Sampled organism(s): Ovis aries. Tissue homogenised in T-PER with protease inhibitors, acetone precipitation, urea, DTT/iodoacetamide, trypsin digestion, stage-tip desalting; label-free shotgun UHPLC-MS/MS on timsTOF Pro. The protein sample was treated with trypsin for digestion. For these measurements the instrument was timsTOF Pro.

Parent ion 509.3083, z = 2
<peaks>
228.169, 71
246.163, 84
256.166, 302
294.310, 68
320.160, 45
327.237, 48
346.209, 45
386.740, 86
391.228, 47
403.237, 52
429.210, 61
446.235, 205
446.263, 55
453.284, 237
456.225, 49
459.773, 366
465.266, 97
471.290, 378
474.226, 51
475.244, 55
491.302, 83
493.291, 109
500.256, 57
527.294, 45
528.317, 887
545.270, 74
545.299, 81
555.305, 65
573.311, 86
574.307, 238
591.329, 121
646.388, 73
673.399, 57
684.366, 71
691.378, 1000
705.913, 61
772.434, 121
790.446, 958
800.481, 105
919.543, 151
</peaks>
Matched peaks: 471.290: y5+; 528.317: y6+; 691.378: y7+; 790.446: y8+; 459.773: y9++; 228.169: b2+; 327.237: b3+; 800.481: b8+; 684.366: b7-NH3+; 320.160: int VYG
Candidate: VKVYGPGVAK
Probability correct: 0.99
Mods: none | Chemical formula: C48H80N12O12 | Calculated mass: 1016.6019 Da | Cleavages seen: 6 of 9 | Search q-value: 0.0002 | Measured neutral mass: 1016.602 Da | Stretches of unproven order: P6-V8, A9-K10